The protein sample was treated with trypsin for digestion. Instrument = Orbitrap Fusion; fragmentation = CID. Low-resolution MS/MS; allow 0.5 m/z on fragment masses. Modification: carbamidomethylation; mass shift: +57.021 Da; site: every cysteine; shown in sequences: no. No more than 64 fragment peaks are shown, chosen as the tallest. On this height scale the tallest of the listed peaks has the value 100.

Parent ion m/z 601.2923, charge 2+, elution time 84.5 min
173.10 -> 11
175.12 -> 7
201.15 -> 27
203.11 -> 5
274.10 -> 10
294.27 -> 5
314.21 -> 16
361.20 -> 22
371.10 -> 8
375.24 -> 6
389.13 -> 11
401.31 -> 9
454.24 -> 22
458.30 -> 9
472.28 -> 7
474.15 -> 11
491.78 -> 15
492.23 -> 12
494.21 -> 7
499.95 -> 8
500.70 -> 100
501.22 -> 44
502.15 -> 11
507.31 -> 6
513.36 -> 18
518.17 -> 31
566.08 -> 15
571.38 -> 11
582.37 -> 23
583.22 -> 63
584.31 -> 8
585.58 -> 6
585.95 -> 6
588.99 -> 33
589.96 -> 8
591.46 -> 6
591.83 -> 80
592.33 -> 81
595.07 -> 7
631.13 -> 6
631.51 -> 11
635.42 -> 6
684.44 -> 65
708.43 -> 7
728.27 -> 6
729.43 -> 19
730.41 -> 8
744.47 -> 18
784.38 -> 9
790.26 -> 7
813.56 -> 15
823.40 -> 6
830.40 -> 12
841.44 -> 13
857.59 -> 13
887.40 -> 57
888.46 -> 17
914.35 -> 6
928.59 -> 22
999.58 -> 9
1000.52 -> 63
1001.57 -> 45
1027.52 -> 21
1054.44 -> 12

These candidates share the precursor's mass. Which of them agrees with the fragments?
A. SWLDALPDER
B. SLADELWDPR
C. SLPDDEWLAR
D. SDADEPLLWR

The answer is D. Matched ions (b and y): 5 for A, 5 for B, 5 for C and 15 for D.

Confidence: firm
Fragment assignments: 500.70 [y8(2+)] | 592.33 [precursor-H2O(2+)] | 684.44 [y5] | 518.17 [b5] | 928.59 [y7] | 361.20 [y2] | 1027.52 [b9] | 813.56 [y6] | 841.44 [b8] | 389.13 [b4] | 274.10 [b3] | 999.58 [y8] | 371.10 [b4-H2O] | 823.40 [b8-H2O] | 728.27 [b7] | 203.11 [b2]